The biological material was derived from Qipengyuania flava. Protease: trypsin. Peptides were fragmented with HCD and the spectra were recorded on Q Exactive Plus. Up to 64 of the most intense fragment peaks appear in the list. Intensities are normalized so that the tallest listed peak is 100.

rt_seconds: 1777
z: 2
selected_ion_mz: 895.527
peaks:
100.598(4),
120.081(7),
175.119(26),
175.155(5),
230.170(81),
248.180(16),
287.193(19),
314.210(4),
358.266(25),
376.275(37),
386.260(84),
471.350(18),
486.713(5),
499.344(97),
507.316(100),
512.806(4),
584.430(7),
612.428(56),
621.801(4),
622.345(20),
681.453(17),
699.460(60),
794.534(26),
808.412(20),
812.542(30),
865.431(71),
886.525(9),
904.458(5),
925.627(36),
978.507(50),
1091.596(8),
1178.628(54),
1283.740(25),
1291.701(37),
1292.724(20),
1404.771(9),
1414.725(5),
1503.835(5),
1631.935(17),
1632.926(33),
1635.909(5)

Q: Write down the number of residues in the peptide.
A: It contains 13 residues.

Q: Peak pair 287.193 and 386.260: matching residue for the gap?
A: The distance between the peaks is 99.067, which fits the residue mass of valine (V), 99.068.

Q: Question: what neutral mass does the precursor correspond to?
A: Neutral mass = 2 × (m/z − 1.00728) = 1789.039 Da.

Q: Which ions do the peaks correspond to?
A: 376.28 = y1, 507.32 = y2, 622.35 = y3, 808.41 = y5, 865.43 = y6, 978.51 = y7, 1091.60 = y8, 1178.63 = y9, 1291.70 = y10, 287.19 = b1, 386.26 = b2, 499.34 = b3, 612.43 = b4, 699.46 = b5, 812.54 = b6, 925.63 = b7, 1283.74 = b11, 681.45 = b5-H2O, 794.53 = b6-H2O, 358.27 = a2, 471.35 = a3, 584.43 = a4, 886.53 = p-H2O^2, 314.21 = internal-IIS, 230.17 = tag ion

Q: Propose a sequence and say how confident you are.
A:
1. (tmt)-GVIISIIGGEDMK(tmt): 99%